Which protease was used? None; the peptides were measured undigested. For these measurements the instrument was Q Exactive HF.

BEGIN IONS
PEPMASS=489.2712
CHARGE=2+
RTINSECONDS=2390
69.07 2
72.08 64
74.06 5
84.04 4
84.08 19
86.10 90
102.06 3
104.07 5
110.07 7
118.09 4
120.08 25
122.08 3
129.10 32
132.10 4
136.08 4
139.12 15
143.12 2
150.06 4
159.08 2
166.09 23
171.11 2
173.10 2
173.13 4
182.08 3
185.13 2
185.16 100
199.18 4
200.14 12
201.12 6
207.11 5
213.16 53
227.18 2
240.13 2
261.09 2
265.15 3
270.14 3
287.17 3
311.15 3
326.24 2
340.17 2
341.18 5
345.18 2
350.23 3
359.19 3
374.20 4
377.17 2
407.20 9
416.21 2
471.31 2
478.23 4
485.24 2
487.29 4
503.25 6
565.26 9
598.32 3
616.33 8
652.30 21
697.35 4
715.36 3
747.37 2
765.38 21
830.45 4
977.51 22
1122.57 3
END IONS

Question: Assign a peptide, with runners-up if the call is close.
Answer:
1. VIISSAKEM | 0.99

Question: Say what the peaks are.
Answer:
ion	m/z
a2	185.16
immonium L/I	86.10
immonium V	72.08
b2	213.16
y7	765.38
y6	652.30
immonium K-NH3	84.08
int AK	200.14
y3	407.20
y5	565.26
int IS	201.12
y1	150.06
int SSAK	374.20
int IS-CO	173.13
int II-CO	199.18
y4	478.23
immonium E-H2O	84.04
int SAK	287.17
int ISSA	359.19
immonium E	102.06
b3	326.24
int SAKE	416.21
int II	227.18
int SA	159.08
y2-H2O	261.09
y7-H2O	747.37